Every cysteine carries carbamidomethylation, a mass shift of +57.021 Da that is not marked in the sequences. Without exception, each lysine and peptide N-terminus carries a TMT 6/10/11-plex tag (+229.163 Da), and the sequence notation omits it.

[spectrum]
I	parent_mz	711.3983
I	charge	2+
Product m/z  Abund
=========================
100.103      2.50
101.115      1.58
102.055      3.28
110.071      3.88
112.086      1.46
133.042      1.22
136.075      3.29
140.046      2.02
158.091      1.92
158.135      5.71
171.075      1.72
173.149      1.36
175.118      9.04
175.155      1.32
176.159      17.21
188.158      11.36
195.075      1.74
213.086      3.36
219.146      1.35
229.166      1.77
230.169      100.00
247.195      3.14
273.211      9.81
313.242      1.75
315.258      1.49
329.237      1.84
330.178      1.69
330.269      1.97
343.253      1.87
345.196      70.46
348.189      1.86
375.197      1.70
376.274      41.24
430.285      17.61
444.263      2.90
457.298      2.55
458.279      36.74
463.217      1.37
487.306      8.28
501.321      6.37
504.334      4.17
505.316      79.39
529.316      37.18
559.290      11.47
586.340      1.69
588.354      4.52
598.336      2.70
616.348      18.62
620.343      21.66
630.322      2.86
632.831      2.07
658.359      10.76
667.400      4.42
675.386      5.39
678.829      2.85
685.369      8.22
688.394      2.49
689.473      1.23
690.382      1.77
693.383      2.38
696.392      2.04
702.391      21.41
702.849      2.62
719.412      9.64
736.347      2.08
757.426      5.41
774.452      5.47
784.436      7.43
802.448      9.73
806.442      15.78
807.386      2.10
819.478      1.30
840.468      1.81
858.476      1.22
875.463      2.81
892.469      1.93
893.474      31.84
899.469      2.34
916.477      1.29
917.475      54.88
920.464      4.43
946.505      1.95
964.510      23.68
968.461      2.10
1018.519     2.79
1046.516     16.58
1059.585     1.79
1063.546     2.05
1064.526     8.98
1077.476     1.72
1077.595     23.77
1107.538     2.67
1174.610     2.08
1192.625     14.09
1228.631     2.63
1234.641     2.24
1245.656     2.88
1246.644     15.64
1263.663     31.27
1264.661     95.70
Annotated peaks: 376.274 y1 +K | 505.316 y2 +E | 620.343 y3 +D | 719.412 y4 +V | 806.442 y5 +S | 893.474 y6 +S | 964.510 y7 +A | 1077.595 y8 +L | 345.196 b1 +D | 458.279 b2 +L | 529.316 b3 +A | 616.348 b4 +S | 802.448 b6 +SV | 917.475 b7 +D | 1046.516 b8 +E | 487.306 y2-H2O | 875.463 y6-H2O | 946.505 y7-H2O | 1059.585 y8-H2O | 598.336 b4-H2O | 685.369 b5-H2O | 784.436 b6-H2O | 899.469 b7-H2O | 430.285 a2 | 501.321 a3 | 588.354 a4 | 774.452 a6 | 1018.519 a8 | 702.391 p-H2O²⁺ | 102.055 imm E | 230.169 tag ion
Peptide: DLASSVDEK, probability 99%
Calculated mass: 1420.7815 Da; Precursor mass error: +0.4 ppm; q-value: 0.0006; Protein's organism: Nematostella vectensis; Measured neutral mass: 1420.782 Da; Residues whose order the peaks leave open: none

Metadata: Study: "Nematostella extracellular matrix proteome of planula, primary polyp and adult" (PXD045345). Organism of origin: Nematostella vectensis. Experimental condition: material: decellularized mesoglea (extracellular matrix). Digestion was done with trypsin. The instrument was Q Exactive.